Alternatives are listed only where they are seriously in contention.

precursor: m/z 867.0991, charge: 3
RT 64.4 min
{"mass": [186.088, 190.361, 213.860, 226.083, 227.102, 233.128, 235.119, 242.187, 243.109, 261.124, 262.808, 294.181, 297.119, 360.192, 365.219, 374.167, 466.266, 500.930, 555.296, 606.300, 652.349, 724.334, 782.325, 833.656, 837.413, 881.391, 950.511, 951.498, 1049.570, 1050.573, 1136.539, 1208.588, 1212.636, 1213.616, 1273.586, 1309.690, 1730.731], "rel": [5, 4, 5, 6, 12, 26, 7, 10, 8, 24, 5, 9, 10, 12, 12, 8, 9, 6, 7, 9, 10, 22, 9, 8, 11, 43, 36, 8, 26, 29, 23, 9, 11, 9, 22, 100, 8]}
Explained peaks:
724.334	y6
837.413	y7 +L
950.511	y8 +L
1049.570	y9 +V
1212.636	y10 +Y
1309.690	y11 +P
186.088	b2 +QG
243.109	b3 +G
226.083	b3-NH3
297.119	b4-NH3
782.325	b9-NH3
881.391	b10-NH3
1273.586	b14-NH3
233.128	internal PY-CO
235.119	internal HP
261.124	internal PY
360.192	internal PYV
1050.573	y9 iso1
Plausible peptides:
1. QGGAFSHGGVPSAHPYVLLNYTGNR, probability 90%
Precursor error: +1.0 ppm
Matched intensity: 71%
Bonds covered: 8 of 24
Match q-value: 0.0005
Observed mass: 2598.275 Da

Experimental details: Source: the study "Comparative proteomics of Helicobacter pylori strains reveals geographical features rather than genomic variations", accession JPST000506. Recorded for this sample: organism: Helicobacter pylori. Digested with trypsin.